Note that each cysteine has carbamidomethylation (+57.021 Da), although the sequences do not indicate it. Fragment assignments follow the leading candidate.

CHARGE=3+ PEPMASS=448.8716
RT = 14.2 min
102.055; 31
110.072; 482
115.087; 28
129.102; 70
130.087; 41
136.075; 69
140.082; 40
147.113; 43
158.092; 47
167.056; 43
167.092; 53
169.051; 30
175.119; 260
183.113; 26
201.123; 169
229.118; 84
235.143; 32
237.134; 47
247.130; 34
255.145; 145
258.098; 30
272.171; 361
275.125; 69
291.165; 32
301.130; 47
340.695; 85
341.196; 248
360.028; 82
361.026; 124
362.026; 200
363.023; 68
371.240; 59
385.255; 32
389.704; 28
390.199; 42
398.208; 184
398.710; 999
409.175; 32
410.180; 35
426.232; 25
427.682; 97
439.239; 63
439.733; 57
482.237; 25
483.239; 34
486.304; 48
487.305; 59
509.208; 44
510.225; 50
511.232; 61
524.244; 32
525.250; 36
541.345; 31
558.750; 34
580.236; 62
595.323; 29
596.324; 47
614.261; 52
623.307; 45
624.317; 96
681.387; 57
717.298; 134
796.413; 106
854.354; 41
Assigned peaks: 102.055 Imm-E, 110.072 Imm-H, 129.102 y1-H2O, 130.087 y1-NH3, 136.075 Imm-Y, 147.113 y1, 201.123 a2, 229.118 b2, 291.165 y3, 427.682 y7(2+), 509.208 y8(2+), 558.750 y9(2+), 580.236 y5, 614.261 y10-H2O(2+), 717.298 y6, 854.354 y7
Top candidate: VEVYHHCEGSK
Assignment confidence: secure, 99%
Modified residues: only the fixed ones; Elemental formula: C57H85N17O19S; Intensity explained: 25%

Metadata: The peptides result from digestion with trypsin. Note that the data were acquired on Q Exactive HF with HCD fragmentation.